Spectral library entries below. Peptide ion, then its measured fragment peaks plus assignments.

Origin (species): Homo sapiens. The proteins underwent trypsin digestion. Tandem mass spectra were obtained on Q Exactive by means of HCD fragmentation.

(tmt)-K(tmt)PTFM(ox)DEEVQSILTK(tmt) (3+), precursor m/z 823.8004
101.071 238 imm Q
102.055 120 imm E
110.071 192
120.081 574 imm F
136.075 257
173.128 66
175.119 78
175.156 64
176.159 112
188.159 78
195.076 63
198.087 66
199.071 54
201.123 63
213.086 59
216.097 79
228.134 71
230.169 999 intact tag
235.107 96
240.097 53
241.081 55
248.179 366
258.107 54
277.117 52
280.219 163
294.216 112 b1++
301.243 61
315.258 81
343.254 106
376.275 718 y1
379.270 58
383.211 53
393.267 88 b3++
429.302 71
450.787 52 y6-H2O++
452.803 511
466.801 108 b4++
477.322 890 y2
503.284 192
508.322 73
516.832 57
538.830 66
540.320 67 b5++
559.432 132 a1
565.334 65 y8-NH3++
565.833 815
572.394 56 y3-H2O
587.426 550 b1
590.406 960 y3
597.832 251 b6++
616.357 218
630.354 446
633.865 84
638.355 69
648.356 70
662.352 235 b7++
666.347 319
669.387 227
680.878 301
694.378 67
694.875 970
703.490 295 y4
712.877 160
719.913 65
726.874 587 b8++
730.408 75
744.409 280
752.923 88
755.429 82
760.422 144
762.409 66
765.415 361
776.408 122 b9++
790.521 608 y5
796.948 58
797.120 78
808.440 166
836.452 381
840.435 97 b10++
842.947 103
851.953 53
852.459 70
874.955 71 b11-H2O++
875.447 105 b11-NH3++
900.570 83 y6-H2O
901.556 182 y6-NH3
904.598 56 a4
916.981 61
918.581 331 y6
932.594 71 b4
949.536 91
1017.648 126 y7
1063.550 57
1064.563 373
1125.134 72
1130.664 65 b6-CH4SO
1259.695 58 b7-CH4SO
1337.770 76
1388.742 88 b8-CH4SO
1487.798 56
How sure: 99%

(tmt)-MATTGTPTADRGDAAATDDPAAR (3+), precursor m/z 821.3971
112.087 10 imm R-NH3
115.086 23
116.070 19
141.102 12 internal PA-CO
158.092 25 y1-NH3
169.097 33 internal PA
175.119 211 y1
176.159 12
229.129 31 y2-NH3
230.169 184 intact tag
240.133 31 internal PAA
246.155 24 y2
300.166 26 y3-NH3
333.214 46 a1
361.210 82 b1
385.171 10 internal PTAD
396.234 22 y4-H2O
397.218 75 y4-NH3
404.252 11 a2
414.245 999 y4
432.247 65 b2
505.167 10
524.246 12
529.271 70 y5
533.294 38 b3
634.341 23 b4
643.805 31 y13++
691.362 41 b5
730.850 10
745.346 11 y7
748.382 27
752.864 65 b13++
764.416 40 a6
792.413 97 b6
816.380 25 y8
859.418 28 b16++
873.368 40
887.418 12 y9
945.449 11
958.458 42 y10
967.459 85 b18++
988.977 10
1002.953 27
1015.963 28 y21++
1024.970 166 b19++
1073.481 12 y11
1130.505 20 y12
1131.509 24 y12 M+1
1144.516 11
1153.032 40
1154.030 44
1257.525 28
1348.583 12
1574.694 10
1688.721 25
1819.791 10
1874.790 11
1890.804 10
1891.818 39
How sure: 99%

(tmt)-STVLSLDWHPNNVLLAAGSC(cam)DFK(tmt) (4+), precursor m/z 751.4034
105.066 126
110.071 472 imm H
115.087 48 internal AA-CO
116.016 27
120.081 178 imm F
133.043 249 imm C(cam)
136.075 33
143.081 96 internal AA
145.060 73 internal GS
155.081 30
157.060 40
157.133 42 internal LA-CO
159.091 164 imm W
175.119 35
176.159 29
185.055 48
185.128 61 internal LA
188.159 30
196.071 31
199.180 27 internal LL-CO
200.102 40 internal AAG
201.123 29 internal TV
212.103 112 internal PN
213.032 43
220.074 30 internal SC(cam)-CO
227.175 28 internal LL
230.059 58 internal SC(cam)-H2O
230.169 348 intact tag
248.069 102 internal SC(cam)
248.180 48
259.085 34
272.087 46
276.064 142 internal C(cam)D
287.080 73
298.150 64
317.201 45 b1
324.145 50 internal WH
326.145 310 internal PNN
363.096 59 internal SC(cam)D
376.275 813 y1
390.697 31 y4-H2O++
397.219 143
399.704 73 y4++
402.107 38
408.187 38
418.250 81 b2
420.118 30 internal GSC(cam)D
425.213 270 internal PNNV
451.265 64
462.725 46 y6-H2O++
489.323 31 a3
510.303 39
517.318 201 b3
521.270 56
522.341 36
523.344 999 y2
538.297 88 internal PNNVL
564.968 34
620.359 45 y3-H2O
620.847 65
630.401 185 b4
634.343 50
634.844 218 b9++
638.370 651 y3
649.282 43
699.423 56 b5-H2O
717.434 134 b5
740.393 128 b11++
748.351 49
764.310 28
774.904 47
783.416 212
788.904 34 b12-NH3++
796.914 28
797.413 881 b12++
812.504 29 b6-H2O
824.439 43
830.517 66 b6
832.950 250
838.437 52 b13-NH3++
846.452 33
846.947 798 b13++
861.434 39
881.483 27
885.431 133 y5
889.492 66
894.979 59 b14-NH3++
903.489 528 b14++
924.442 59 y6-H2O
942.454 272 y6
945.544 682 b7
960.031 121 b15++
995.566 41
996.052 36
1013.491 108 y7
1084.527 56 y8
1103.629 60 a8
1131.624 261 b8
1240.688 65 a9
1268.682 296 b9
How sure: 99%

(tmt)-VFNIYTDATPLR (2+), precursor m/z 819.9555
100.112 23
101.071 33
101.116 35
102.055 32
110.071 112
112.087 70 imm R-NH3
115.087 35
116.071 44
120.081 125 imm F
136.075 241 imm Y
158.092 73 y1-NH3
175.119 508 y1
175.156 34
176.159 76
183.112 18
183.149 135 internal PL-CO
188.159 85
199.107 21 internal TP
200.138 20 internal NI-CO
211.144 125 internal PL
217.082 31 internal TD
228.133 24 internal NI
228.170 52
229.166 22
230.169 999 intact tag
246.164 20
248.179 67
262.118 113 internal FN
271.128 19
271.176 83 y2-NH3
288.117 21 internal TDA
301.206 23
301.243 401 a1
304.160 25
325.223 35
329.238 450 b1
343.254 22
368.228 383 y3-NH3
371.154 21
375.202 62 internal FNI
376.275 77
380.144 21 internal YTD
385.255 185 y3
388.238 21
425.249 23
433.752 20
442.276 22
448.311 44 a2
469.275 40 y4-NH3
476.306 203 b2
483.207 19
484.274 32
486.301 50 y4
490.321 23
513.314 118
513.357 20
539.330 80 y5-H2O
551.303 38
557.339 730 y5
562.354 64 a3
587.370 18
590.349 414 b3
655.339 23 y6-NH3
672.365 43 y6
675.439 115 a4
703.433 312 b4
735.462 30
773.414 64 y7
797.943 45
798.444 59
811.442 55 prec-NH3++
838.500 23 a5
866.496 119 b5
892.450 20
936.475 124 y8
967.550 36 b6
1049.408 20
1049.559 52 y9
1064.556 23 b7-H2O
1065.551 28 b7-NH3
1082.570 230 b7
1119.572 21
1146.574 22 y10-NH3
1153.607 76 b8
1163.604 99 y10
1210.631 27
1237.642 21
1254.652 55 b9
1266.642 35
1280.571 18
1310.671 229 y11
1409.738 49
1410.741 53
1436.739 30
1437.751 58
1463.762 40
1464.744 42
1465.689 44
1480.778 186
1481.776 341
How sure: 99%